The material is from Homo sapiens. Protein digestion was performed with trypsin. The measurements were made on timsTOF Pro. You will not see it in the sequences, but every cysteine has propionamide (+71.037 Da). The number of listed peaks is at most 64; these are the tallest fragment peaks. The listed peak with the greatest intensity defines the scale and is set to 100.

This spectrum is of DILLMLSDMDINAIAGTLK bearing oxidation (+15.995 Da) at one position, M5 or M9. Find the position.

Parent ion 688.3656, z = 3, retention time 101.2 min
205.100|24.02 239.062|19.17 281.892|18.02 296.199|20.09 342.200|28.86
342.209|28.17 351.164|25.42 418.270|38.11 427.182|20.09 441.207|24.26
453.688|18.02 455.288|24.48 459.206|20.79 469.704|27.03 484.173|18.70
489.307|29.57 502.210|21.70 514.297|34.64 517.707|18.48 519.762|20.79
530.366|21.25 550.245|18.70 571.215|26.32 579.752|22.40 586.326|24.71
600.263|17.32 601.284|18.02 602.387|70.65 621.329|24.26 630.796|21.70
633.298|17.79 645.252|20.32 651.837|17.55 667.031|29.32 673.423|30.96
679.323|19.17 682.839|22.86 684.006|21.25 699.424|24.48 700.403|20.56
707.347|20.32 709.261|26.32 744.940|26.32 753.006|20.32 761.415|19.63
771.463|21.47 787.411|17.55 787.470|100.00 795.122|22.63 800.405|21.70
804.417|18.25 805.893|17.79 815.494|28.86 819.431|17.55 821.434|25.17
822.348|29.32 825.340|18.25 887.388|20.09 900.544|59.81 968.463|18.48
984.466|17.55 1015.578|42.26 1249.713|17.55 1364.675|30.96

The signal assigned to b5 at 586.326, b6 at 699.424 and y13 at 1364.675 is compatible with M9 and not with M5. The modification sits at M9, so the peptide is DILLMLSDM(+15.99)DINAIAGTLK.

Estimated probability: 99%
Fragment ions:
y4	418.270
y5	489.307
y6	602.387
y7	673.423
y8	787.470
y9	900.544
y10	1015.578
y13	1364.675
y13^2	682.839
b3	342.200
b4	455.288
b5	586.326
b6	699.424
precursor-CH4SO^3	667.031